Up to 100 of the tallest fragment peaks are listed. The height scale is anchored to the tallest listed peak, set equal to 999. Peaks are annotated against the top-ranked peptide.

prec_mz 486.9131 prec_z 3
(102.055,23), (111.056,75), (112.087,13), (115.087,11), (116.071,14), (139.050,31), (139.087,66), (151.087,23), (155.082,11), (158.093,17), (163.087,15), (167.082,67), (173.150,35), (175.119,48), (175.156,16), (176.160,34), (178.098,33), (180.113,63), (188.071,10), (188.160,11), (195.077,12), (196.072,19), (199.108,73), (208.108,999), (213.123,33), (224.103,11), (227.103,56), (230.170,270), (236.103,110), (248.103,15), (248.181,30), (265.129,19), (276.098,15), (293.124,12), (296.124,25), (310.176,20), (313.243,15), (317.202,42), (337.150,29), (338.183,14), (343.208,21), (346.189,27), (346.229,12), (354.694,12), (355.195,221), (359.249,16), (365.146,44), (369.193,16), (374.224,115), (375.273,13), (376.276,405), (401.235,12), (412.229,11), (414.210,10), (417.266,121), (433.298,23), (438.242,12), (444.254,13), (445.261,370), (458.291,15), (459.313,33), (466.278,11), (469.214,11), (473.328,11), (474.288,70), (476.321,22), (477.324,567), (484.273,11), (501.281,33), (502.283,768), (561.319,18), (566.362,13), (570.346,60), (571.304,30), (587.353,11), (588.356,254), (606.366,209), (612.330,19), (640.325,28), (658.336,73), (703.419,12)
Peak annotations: 376.276 (y1 +K[+229.1629]) | 477.324 (y2 +T) | 606.366 (y3 +E) | 703.419 (y4 +P) | 317.202 (b1 +[+229.1629]-S) | 374.224 (b2 +G) | 445.261 (b3 +A) | 502.283 (b4 +G) | 359.249 (y1-17) | 459.313 (y2-18) | 588.356 (y3-18) | 343.208 (y4-18(2+)) | 484.273 (b4-18) | 571.304 (b5-18) | 658.336 (b6-98) | 346.229 (a2) | 417.266 (a3) | 474.288 (a4) | 199.108 (PE-28 internal) | 227.103 (PE internal) | 102.055 (immonium E) | 230.170 (whole tag)
Rank 1: [+229.1629]-SGAGSS[+79.9663]PETK[+229.1629], probable, 90%; [+229.1629]-SGAGS[+79.9663]SPETK[+229.1629], unlikely, 10%
These differ only in where the modification sits.
Elemental formula: C52[13C]8H102N13[15N]2O24P; Matched intensity: 57%; Species: Homo sapiens; Neutral mass: 1457.717 Da

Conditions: The sample was taken from Homo sapiens. Sample details: strain: MCF-7; material: cells; mixed conditions: estrogen; estrogen plus rapamycin. Spectra from Q Exactive.